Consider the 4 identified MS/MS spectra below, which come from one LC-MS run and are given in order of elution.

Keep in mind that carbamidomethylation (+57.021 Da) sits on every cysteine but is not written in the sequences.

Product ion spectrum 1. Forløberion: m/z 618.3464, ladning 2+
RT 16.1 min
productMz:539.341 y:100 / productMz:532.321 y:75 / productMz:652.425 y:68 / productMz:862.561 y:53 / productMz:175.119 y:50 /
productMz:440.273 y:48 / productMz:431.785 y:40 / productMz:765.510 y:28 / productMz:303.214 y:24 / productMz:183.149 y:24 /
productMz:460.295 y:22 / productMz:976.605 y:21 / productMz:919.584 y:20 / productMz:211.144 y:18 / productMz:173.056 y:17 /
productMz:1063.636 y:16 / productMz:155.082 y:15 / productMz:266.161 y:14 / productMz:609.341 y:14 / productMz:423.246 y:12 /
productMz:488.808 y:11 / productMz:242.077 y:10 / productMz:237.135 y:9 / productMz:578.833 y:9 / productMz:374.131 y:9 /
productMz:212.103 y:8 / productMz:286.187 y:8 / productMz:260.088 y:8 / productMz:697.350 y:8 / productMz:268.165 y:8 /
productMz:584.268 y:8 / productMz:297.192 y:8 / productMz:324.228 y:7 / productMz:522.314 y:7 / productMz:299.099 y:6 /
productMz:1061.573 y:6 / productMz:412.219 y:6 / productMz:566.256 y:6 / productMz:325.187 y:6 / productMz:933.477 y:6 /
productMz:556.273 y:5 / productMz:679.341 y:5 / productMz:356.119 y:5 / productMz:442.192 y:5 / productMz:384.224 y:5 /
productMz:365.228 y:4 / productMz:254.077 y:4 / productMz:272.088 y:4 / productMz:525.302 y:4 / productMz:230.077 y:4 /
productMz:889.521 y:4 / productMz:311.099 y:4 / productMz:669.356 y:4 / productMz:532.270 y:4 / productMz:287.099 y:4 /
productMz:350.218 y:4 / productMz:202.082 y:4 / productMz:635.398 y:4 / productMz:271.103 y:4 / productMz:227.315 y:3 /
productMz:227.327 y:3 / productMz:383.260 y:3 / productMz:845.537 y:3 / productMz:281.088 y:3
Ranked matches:
  GDSGGPLIVHKR (confident)
Elemental formula: C53H90N18O16; Calculated monoisotopic mass: 1234.6782 Da; Share of listed intensity explained: 92%; Bond coverage: 10 of 11; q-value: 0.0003; Neutral mass: 1234.678 Da
Labelled peaks:
productMz:539.341 y:100 label:y4 / productMz:532.321 y:75 label:y10(2+) / productMz:652.425 y:68 label:y5 / productMz:862.561 y:53 label:y7 / productMz:175.119 y:50 label:y1 /
productMz:440.273 y:48 label:y3 / productMz:431.785 y:40 label:y7(2+) / productMz:765.510 y:28 label:y6 / productMz:303.214 y:24 label:y2 / productMz:183.149 y:24 label:internal PL-CO /
productMz:460.295 y:22 label:y8(2+) / productMz:976.605 y:21 label:y9 / productMz:919.584 y:20 label:y8 / productMz:211.144 y:18 label:internal PL / productMz:173.056 y:17 label:b2 /
productMz:1063.636 y:16 label:y10 / productMz:155.082 y:15 label:internal GP / productMz:266.161 y:14 label:internal HK / productMz:609.341 y:14 label:precursor-H2O(2+) / productMz:423.246 y:12 label:y3-NH3 /
productMz:488.808 y:11 label:y9(2+) / productMz:242.077 y:10 label:b3-H2O / productMz:237.135 y:9 label:internal VH / productMz:578.833 y:9 label:unknown / productMz:374.131 y:9 label:b5 /
productMz:212.103 y:8 label:internal GGP / productMz:286.187 y:8 label:y2-NH3 / productMz:260.088 y:8 label:b3 / productMz:697.350 y:8 label:b8 / productMz:268.165 y:8 label:internal GPL /
productMz:584.268 y:8 label:b7 / productMz:297.192 y:8 label:unknown / productMz:324.228 y:7 label:internal PLI / productMz:522.314 y:7 label:y4-NH3 / productMz:299.099 y:6 label:b4-H2O /
productMz:1061.573 y:6 label:b11 / productMz:412.219 y:6 label:unknown / productMz:566.256 y:6 label:b7-H2O / productMz:325.187 y:6 label:internal GGPL / productMz:933.477 y:6 label:b10 /
productMz:556.273 y:5 label:a7 / productMz:679.341 y:5 label:b8-H2O / productMz:356.119 y:5 label:b5-H2O / productMz:442.192 y:5 label:unknown / productMz:384.224 y:5 label:unknown /
productMz:365.228 y:4 label:internal VHK / productMz:254.077 y:4 label:unknown / productMz:272.088 y:4 label:unknown / productMz:525.302 y:4 label:unknown / productMz:230.077 y:4 label:unknown /
productMz:889.521 y:4 label:unknown / productMz:311.099 y:4 label:unknown / productMz:669.356 y:4 label:a8 / productMz:532.270 y:4 label:unknown / productMz:287.099 y:4 label:unknown /
productMz:350.218 y:4 label:internal IVH / productMz:202.082 y:4 label:internal SGG / productMz:635.398 y:4 label:y5-NH3 / productMz:271.103 y:4 label:unknown / productMz:227.315 y:3 label:unknown /
productMz:227.327 y:3 label:unknown / productMz:383.260 y:3 label:y6(2+) / productMz:845.537 y:3 label:y7-NH3 / productMz:281.088 y:3 label:unknown

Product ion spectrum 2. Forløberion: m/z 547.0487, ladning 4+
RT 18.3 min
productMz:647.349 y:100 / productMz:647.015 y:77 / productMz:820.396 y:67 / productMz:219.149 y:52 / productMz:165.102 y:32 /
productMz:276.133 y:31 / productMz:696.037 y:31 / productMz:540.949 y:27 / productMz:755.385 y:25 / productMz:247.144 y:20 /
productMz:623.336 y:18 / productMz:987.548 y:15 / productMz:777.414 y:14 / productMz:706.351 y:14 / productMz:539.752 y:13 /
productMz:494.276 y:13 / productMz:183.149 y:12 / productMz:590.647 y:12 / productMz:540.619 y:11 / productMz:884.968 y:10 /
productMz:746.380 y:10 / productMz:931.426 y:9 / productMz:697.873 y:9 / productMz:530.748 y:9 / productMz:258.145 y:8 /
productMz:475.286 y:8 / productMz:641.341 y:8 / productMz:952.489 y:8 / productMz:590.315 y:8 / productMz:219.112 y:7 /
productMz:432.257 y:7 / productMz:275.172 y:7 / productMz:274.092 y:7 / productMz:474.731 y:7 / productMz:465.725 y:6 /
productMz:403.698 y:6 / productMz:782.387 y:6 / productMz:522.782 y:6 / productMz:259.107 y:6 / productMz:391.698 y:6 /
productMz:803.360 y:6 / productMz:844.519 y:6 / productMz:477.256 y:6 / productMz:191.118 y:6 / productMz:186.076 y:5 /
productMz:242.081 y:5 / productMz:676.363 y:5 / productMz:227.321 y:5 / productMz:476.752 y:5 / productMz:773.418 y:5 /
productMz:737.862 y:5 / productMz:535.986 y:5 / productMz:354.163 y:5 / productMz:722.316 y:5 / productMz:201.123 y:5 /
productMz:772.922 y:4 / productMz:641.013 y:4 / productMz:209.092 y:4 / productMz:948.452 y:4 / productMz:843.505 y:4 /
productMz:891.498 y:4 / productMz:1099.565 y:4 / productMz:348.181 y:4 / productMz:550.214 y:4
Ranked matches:
  VFAVSHGRESKPLTAQQTTK (probable)
Elemental formula: C95H157N29O30; Calculated monoisotopic mass: 2184.1651 Da; Share of listed intensity explained: 47%; Bond coverage: 8 of 19; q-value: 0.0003; Neutral mass: 2184.166 Da
Labelled peaks:
productMz:647.349 y:100 label:y18(3+) 13C / productMz:647.015 y:77 label:y18(3+) / productMz:820.396 y:67 label:unknown / productMz:219.149 y:52 label:a2 / productMz:165.102 y:32 label:unknown /
productMz:276.133 y:31 label:unknown / productMz:696.037 y:31 label:y19(3+) / productMz:540.949 y:27 label:unknown / productMz:755.385 y:25 label:unknown / productMz:247.144 y:20 label:b2 /
productMz:623.336 y:18 label:y17(3+) / productMz:987.548 y:15 label:y9 / productMz:777.414 y:14 label:y7 / productMz:706.351 y:14 label:unknown / productMz:539.752 y:13 label:unknown /
productMz:494.276 y:13 label:y9(2+) / productMz:183.149 y:12 label:unknown / productMz:590.647 y:12 label:y16(3+) 13C / productMz:540.619 y:11 label:unknown / productMz:884.968 y:10 label:y16(2+) /
productMz:746.380 y:10 label:unknown / productMz:931.426 y:9 label:unknown / productMz:697.873 y:9 label:unknown / productMz:530.748 y:9 label:unknown / productMz:258.145 y:8 label:internal AVS /
productMz:475.286 y:8 label:unknown / productMz:641.341 y:8 label:b6 / productMz:952.489 y:8 label:unknown / productMz:590.315 y:8 label:y16(3+) / productMz:219.112 y:7 label:unknown /
productMz:432.257 y:7 label:unknown / productMz:275.172 y:7 label:unknown / productMz:274.092 y:7 label:unknown / productMz:474.731 y:7 label:unknown / productMz:465.725 y:6 label:unknown /
productMz:403.698 y:6 label:unknown / productMz:782.387 y:6 label:unknown / productMz:522.782 y:6 label:unknown / productMz:259.107 y:6 label:unknown / productMz:391.698 y:6 label:unknown /
productMz:803.360 y:6 label:unknown / productMz:844.519 y:6 label:unknown / productMz:477.256 y:6 label:unknown / productMz:191.118 y:6 label:unknown / productMz:186.076 y:5 label:unknown /
productMz:242.081 y:5 label:unknown / productMz:676.363 y:5 label:y6 / productMz:227.321 y:5 label:unknown / productMz:476.752 y:5 label:unknown / productMz:773.418 y:5 label:y14(2+) 13C /
productMz:737.862 y:5 label:unknown / productMz:535.986 y:5 label:unknown / productMz:354.163 y:5 label:unknown / productMz:722.316 y:5 label:unknown / productMz:201.123 y:5 label:unknown /
productMz:772.922 y:4 label:y14(2+) / productMz:641.013 y:4 label:unknown / productMz:209.092 y:4 label:unknown / productMz:948.452 y:4 label:unknown / productMz:843.505 y:4 label:unknown /
productMz:891.498 y:4 label:unknown / productMz:1099.565 y:4 label:unknown / productMz:348.181 y:4 label:unknown / productMz:550.214 y:4 label:unknown

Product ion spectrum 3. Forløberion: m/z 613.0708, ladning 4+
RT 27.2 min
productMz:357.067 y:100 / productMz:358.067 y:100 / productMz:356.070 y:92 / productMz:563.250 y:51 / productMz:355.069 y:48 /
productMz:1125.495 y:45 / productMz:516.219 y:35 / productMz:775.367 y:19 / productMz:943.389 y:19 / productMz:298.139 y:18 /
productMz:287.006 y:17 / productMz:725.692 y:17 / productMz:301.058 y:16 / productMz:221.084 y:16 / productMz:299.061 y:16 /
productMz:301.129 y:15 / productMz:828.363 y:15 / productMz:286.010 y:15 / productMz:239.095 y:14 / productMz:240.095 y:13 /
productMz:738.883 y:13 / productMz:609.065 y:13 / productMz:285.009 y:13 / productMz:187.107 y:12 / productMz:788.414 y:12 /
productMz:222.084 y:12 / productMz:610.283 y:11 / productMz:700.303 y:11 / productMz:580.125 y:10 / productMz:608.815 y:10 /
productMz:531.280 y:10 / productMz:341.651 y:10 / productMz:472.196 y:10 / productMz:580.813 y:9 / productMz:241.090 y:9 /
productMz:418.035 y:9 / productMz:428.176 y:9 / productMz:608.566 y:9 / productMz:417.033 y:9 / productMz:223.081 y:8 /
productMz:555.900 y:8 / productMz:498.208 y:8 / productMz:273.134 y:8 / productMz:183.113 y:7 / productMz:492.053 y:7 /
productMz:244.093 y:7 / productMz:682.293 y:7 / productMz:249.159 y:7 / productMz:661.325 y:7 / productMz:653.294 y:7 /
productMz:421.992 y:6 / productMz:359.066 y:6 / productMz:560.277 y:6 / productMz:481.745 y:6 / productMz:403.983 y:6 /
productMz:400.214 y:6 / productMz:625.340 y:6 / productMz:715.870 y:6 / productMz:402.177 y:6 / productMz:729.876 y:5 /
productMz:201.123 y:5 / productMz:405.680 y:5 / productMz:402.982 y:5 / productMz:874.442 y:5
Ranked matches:
  VTSRFAHYVVTSQVVNTANEAR (probable)
Elemental formula: C106H169N33O34; Calculated monoisotopic mass: 2448.2510 Da; Share of listed intensity explained: 14%; Bond coverage: 10 of 21; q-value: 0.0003; Neutral mass: 2448.254 Da
Labelled peaks:
productMz:357.067 y:100 label:unknown / productMz:358.067 y:100 label:unknown / productMz:356.070 y:92 label:unknown / productMz:563.250 y:51 label:unknown / productMz:355.069 y:48 label:unknown /
productMz:1125.495 y:45 label:unknown / productMz:516.219 y:35 label:unknown / productMz:775.367 y:19 label:y7 / productMz:943.389 y:19 label:unknown / productMz:298.139 y:18 label:unknown /
productMz:287.006 y:17 label:unknown / productMz:725.692 y:17 label:unknown / productMz:301.058 y:16 label:unknown / productMz:221.084 y:16 label:unknown / productMz:299.061 y:16 label:unknown /
productMz:301.129 y:15 label:unknown / productMz:828.363 y:15 label:unknown / productMz:286.010 y:15 label:unknown / productMz:239.095 y:14 label:unknown / productMz:240.095 y:13 label:unknown /
productMz:738.883 y:13 label:b13(2+) / productMz:609.065 y:13 label:precursor-NH3(4+) 13C / productMz:285.009 y:13 label:unknown / productMz:187.107 y:12 label:unknown / productMz:788.414 y:12 label:b14(2+) /
productMz:222.084 y:12 label:unknown / productMz:610.283 y:11 label:unknown / productMz:700.303 y:11 label:unknown / productMz:580.125 y:10 label:unknown / productMz:608.815 y:10 label:precursor-NH3(4+) /
productMz:531.280 y:10 label:b9(2+) / productMz:341.651 y:10 label:unknown / productMz:472.196 y:10 label:unknown / productMz:580.813 y:9 label:b10(2+) / productMz:241.090 y:9 label:unknown /
productMz:418.035 y:9 label:unknown / productMz:428.176 y:9 label:unknown / productMz:608.566 y:9 label:precursor-H2O(4+) / productMz:417.033 y:9 label:unknown / productMz:223.081 y:8 label:unknown /
productMz:555.900 y:8 label:unknown / productMz:498.208 y:8 label:unknown / productMz:273.134 y:8 label:unknown / productMz:183.113 y:7 label:b2-H2O / productMz:492.053 y:7 label:unknown /
productMz:244.093 y:7 label:unknown / productMz:682.293 y:7 label:unknown / productMz:249.159 y:7 label:unknown / productMz:661.325 y:7 label:y6 / productMz:653.294 y:7 label:unknown /
productMz:421.992 y:6 label:unknown / productMz:359.066 y:6 label:unknown / productMz:560.277 y:6 label:y5 / productMz:481.745 y:6 label:b8(2+) / productMz:403.983 y:6 label:unknown /
productMz:400.214 y:6 label:b7(2+) / productMz:625.340 y:6 label:unknown / productMz:715.870 y:6 label:unknown / productMz:402.177 y:6 label:unknown / productMz:729.876 y:5 label:b13-H2O(2+) /
productMz:201.123 y:5 label:b2 / productMz:405.680 y:5 label:unknown / productMz:402.982 y:5 label:unknown / productMz:874.442 y:5 label:y8

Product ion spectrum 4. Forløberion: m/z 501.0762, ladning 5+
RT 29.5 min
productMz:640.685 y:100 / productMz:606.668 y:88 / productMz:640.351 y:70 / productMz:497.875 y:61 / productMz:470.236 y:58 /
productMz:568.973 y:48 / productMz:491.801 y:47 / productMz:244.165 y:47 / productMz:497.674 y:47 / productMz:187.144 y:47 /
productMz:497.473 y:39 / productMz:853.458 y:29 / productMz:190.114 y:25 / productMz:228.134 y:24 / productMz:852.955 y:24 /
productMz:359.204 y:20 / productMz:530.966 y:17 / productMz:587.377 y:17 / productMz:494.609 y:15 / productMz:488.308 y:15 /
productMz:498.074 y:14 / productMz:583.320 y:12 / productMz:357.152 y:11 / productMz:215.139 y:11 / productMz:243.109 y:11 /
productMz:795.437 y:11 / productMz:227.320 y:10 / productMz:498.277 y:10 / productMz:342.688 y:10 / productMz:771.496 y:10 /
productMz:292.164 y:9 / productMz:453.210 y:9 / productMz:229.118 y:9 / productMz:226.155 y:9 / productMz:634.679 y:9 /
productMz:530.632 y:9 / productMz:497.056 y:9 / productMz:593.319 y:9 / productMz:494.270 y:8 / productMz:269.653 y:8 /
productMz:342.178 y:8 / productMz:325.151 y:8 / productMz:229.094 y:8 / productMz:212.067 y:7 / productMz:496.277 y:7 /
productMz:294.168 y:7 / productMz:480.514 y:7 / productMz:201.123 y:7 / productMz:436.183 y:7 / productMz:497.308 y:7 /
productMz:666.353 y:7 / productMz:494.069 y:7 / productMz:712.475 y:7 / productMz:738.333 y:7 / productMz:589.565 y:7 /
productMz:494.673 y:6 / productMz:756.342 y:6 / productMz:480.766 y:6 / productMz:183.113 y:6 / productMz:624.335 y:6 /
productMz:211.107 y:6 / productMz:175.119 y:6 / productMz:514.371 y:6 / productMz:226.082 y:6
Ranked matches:
  INNQLTLDSNTKYFHKLNIPK (probable)
Elemental formula: C113H181N31O33; Calculated monoisotopic mass: 2500.3438 Da; Share of listed intensity explained: 71%; Bond coverage: 9 of 20; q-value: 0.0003; Neutral mass: 2500.345 Da
Labelled peaks:
productMz:640.685 y:100 label:y16(3+) 13C / productMz:606.668 y:88 label:y15(3+) / productMz:640.351 y:70 label:y16(3+) / productMz:497.875 y:61 label:precursor-NH3(5+) 13C / productMz:470.236 y:58 label:b4 /
productMz:568.973 y:48 label:y14(3+) / productMz:491.801 y:47 label:unknown / productMz:244.165 y:47 label:y2 / productMz:497.674 y:47 label:precursor-NH3(5+) / productMz:187.144 y:47 label:internal LT-CO /
productMz:497.473 y:39 label:precursor-H2O(5+) / productMz:853.458 y:29 label:y14(2+) 13C / productMz:190.114 y:25 label:unknown / productMz:228.134 y:24 label:b2 / productMz:852.955 y:24 label:y14(2+) /
productMz:359.204 y:20 label:unknown / productMz:530.966 y:17 label:unknown / productMz:587.377 y:17 label:unknown / productMz:494.609 y:15 label:unknown / productMz:488.308 y:15 label:unknown /
productMz:498.074 y:14 label:precursor-NH3(5+) 13C2 / productMz:583.320 y:12 label:b5 / productMz:357.152 y:11 label:internal NNQ / productMz:215.139 y:11 label:internal LT / productMz:243.109 y:11 label:internal NQ /
productMz:795.437 y:11 label:y13(2+) / productMz:227.320 y:10 label:unknown / productMz:498.277 y:10 label:precursor-NH3(5+) 13C3 / productMz:342.688 y:10 label:unknown / productMz:771.496 y:10 label:unknown /
productMz:292.164 y:9 label:internal KY / productMz:453.210 y:9 label:b4-NH3 / productMz:229.118 y:9 label:internal LD / productMz:226.155 y:9 label:y2-H2O / productMz:634.679 y:9 label:unknown /
productMz:530.632 y:9 label:y13(3+) / productMz:497.056 y:9 label:unknown / productMz:593.319 y:9 label:unknown / productMz:494.270 y:8 label:unknown / productMz:269.653 y:8 label:unknown /
productMz:342.178 y:8 label:b3 / productMz:325.151 y:8 label:b3-NH3 / productMz:229.094 y:8 label:internal NN / productMz:212.067 y:7 label:unknown / productMz:496.277 y:7 label:unknown /
productMz:294.168 y:7 label:unknown / productMz:480.514 y:7 label:unknown / productMz:201.123 y:7 label:internal LD-CO / productMz:436.183 y:7 label:unknown / productMz:497.308 y:7 label:unknown /
productMz:666.353 y:7 label:b6-H2O / productMz:494.069 y:7 label:unknown / productMz:712.475 y:7 label:y6 / productMz:738.333 y:7 label:unknown / productMz:589.565 y:7 label:unknown /
productMz:494.673 y:6 label:unknown / productMz:756.342 y:6 label:unknown / productMz:480.766 y:6 label:unknown / productMz:183.113 y:6 label:unknown / productMz:624.335 y:6 label:unknown /
productMz:211.107 y:6 label:b2-NH3 / productMz:175.119 y:6 label:unknown / productMz:514.371 y:6 label:unknown / productMz:226.082 y:6 label:unknown

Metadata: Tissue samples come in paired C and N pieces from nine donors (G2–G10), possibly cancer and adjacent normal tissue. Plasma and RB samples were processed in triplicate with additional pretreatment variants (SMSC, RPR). The proteins underwent trypsin digestion. Ions fragmented via HCD.